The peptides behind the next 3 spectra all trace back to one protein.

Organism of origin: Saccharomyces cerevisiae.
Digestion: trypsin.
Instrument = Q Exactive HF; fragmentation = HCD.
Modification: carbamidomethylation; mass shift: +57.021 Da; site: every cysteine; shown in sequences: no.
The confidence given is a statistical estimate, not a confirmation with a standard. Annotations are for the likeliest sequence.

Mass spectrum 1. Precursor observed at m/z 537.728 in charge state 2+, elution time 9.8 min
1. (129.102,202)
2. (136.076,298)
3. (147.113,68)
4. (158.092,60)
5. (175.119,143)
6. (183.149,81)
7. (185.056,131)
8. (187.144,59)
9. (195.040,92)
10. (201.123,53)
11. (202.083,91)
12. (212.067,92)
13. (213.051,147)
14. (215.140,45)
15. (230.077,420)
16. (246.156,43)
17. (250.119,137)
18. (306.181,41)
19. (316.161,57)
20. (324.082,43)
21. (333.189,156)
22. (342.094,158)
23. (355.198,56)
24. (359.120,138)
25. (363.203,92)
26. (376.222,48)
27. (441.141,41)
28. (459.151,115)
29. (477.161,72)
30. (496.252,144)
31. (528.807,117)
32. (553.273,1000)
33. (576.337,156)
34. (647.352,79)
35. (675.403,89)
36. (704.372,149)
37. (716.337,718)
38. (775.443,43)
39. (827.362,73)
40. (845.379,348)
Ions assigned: 175.12 = y1 +R, 246.16 = y2 +A, 333.19 = y3 +S, 496.25 = y4 +Y, 553.27 = y5 +G, 716.34 = y6 +Y, 845.38 = y7 +E, 230.08 = b2 +DN, 359.12 = b3 +E, 158.09 = y1-17, 316.16 = y3-17, 827.36 = y7-18, 212.07 = b2-18, 213.05 = b2-17, 342.09 = b3-17, 202.08 = a2, 136.08 = Y immonium
Interpretation: DNEYGYSAR
Confidence: high

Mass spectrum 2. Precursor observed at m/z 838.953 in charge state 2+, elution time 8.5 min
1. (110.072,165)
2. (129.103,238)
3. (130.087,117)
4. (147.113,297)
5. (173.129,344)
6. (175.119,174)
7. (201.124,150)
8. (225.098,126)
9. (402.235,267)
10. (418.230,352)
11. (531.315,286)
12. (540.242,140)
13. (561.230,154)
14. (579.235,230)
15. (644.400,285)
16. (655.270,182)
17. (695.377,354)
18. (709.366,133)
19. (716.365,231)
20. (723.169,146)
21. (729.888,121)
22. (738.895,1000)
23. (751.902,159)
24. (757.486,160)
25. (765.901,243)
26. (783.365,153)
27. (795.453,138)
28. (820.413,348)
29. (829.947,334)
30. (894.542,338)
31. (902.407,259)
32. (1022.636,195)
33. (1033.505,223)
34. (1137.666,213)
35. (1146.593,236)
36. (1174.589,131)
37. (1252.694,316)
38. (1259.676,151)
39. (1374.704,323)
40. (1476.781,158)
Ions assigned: 147.11 = y1 +K, 418.23 = y4 +DGV, 531.32 = y5 +I, 644.40 = y6 +I, 757.49 = y7 +I, 894.54 = y8 +H, 1022.64 = y9 +K, 1137.67 = y10 +D, 1252.69 = y11 +D, 695.38 = y12(2+) +H, 1476.78 = y13 +S, 738.90 = y13(2+), 201.12 = b2 +TV, 540.24 = b5 +SHD, 655.27 = b6 +D, 783.37 = b7 +K, 1033.51 = b9 +HI, 1146.59 = b10 +I, 1259.68 = b11 +I, 1374.70 = b12 +D, 716.37 = b13(2+) +G, 765.90 = b14(2+) +V, 129.10 = y1-18, 130.09 = y1-17, 729.89 = y13-18(2+), 902.41 = b8-18, 173.13 = a2, 829.95 = prec-18(2+), 225.10 = SH internal, 110.07 = H immonium
Interpretation: TVSHDDKHIIIDGVK
Confidence: high

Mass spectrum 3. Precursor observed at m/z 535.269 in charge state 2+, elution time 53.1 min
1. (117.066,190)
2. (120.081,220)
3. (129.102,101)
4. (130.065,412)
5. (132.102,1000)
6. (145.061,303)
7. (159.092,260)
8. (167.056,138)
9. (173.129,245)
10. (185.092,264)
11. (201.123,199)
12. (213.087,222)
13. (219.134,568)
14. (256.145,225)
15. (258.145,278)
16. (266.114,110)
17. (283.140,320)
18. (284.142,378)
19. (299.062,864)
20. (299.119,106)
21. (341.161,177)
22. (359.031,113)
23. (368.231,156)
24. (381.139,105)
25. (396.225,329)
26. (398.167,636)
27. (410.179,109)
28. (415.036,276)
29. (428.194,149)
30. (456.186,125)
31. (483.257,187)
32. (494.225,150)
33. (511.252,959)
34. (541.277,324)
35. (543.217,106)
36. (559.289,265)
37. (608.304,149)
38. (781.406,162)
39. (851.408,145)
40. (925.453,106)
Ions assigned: 132.10 = y1 +L, 219.13 = y2 +S, 559.29 = y5 +PWG, 213.09 = b2 +DP, 398.17 = b4 +AN, 511.25 = b5 +L, 608.30 = b6 +P, 851.41 = b8 +WG, 201.12 = y2-18, 258.15 = y3-18, 541.28 = y5-18, 266.11 = b3-18, 381.14 = b4-17, 494.23 = b5-17, 185.09 = a2, 483.26 = a5, 117.07 = GS-28 internal, 145.06 = GS internal, 283.14 = PAN internal, 341.16 = PWG internal, 396.23 = PANL internal, 428.19 = PWGS internal, 159.09 = W immonium
Interpretation: DPANLPWGSL
Confidence: high

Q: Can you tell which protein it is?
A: Glyceraldehyde-3-phosphate dehydrogenase 1 (TDH1, P00360).

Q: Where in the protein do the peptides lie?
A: TVSHDDKHIIIDGVK (57-71), DPANLPWGSL (79-88), DNEYGYSAR (313-321).

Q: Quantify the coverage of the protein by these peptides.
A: 34 of 332 residues (10%).